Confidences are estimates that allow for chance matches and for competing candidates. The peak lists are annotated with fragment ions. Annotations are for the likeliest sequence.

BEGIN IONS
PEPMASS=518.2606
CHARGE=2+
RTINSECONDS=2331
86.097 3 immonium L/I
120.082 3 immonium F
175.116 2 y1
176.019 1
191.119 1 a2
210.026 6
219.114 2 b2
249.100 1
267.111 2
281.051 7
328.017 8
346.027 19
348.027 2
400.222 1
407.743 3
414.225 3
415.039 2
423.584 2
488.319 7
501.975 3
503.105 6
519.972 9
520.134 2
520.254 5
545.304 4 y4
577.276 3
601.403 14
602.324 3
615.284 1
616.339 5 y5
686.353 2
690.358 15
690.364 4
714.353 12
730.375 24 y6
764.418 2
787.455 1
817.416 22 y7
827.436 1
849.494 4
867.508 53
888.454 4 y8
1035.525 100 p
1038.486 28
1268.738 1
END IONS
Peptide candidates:
1. FASNAEQLR, near certain
PTMs: none
Elemental formula: C44H70N14O15
Monoisotopic mass: 1034.5145 Da
Explained intensity: 42%
Bond coverage: 6 of 8
Residues whose order the peaks leave open: E6-L8

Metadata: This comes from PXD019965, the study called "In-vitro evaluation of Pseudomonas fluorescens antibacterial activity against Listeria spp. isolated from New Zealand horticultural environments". Organism(s): Pseudomonas fluorescens. Experimental condition: material: cells; medium: BHI broth; time: 24 h growth; extract: whole-cell lysate, tryptic digest. Cleaved with trypsin. Instrument used: TripleTOF 6600.